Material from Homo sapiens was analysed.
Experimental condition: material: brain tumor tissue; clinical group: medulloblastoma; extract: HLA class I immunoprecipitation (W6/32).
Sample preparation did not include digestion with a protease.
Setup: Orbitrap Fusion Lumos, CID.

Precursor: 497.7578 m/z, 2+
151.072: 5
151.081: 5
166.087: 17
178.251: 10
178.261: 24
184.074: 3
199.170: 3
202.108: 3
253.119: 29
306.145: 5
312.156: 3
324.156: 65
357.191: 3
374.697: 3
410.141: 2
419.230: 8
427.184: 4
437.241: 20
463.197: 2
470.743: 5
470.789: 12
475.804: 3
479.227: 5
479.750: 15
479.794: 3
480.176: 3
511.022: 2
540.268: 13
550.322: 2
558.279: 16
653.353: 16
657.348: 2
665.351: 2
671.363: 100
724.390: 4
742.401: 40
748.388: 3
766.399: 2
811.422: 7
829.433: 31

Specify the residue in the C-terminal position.
Phenylalanine, i.e. F.

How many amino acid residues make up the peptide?
The peptide is 9 residues long.

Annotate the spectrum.
y1+ +F 166.087
y2+ +S 253.119
y3+ +A 324.156
y4+ +L 437.241
y5+ +L 550.322
y6+ +D 665.351
y7+ +T 766.399
b5+ 558.279
b6+ +L 671.363
b7+ +A 742.401
b8+ +S 829.433
y3-H2O+ 306.145
y4-H2O+ 419.230
y7-H2O+ 748.388
b3-H2O+ 312.156
b4-H2O+ 427.184
b5-H2O+ 540.268
b6-H2O+ 653.353
b7-H2O+ 724.390
b8-H2O+ 811.422

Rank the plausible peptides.
1. EVTDLLASF	very strong

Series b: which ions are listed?
b5, b6, b7 and b8.

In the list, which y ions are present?
y1, y2, y3, y4, y5, y6 and y7.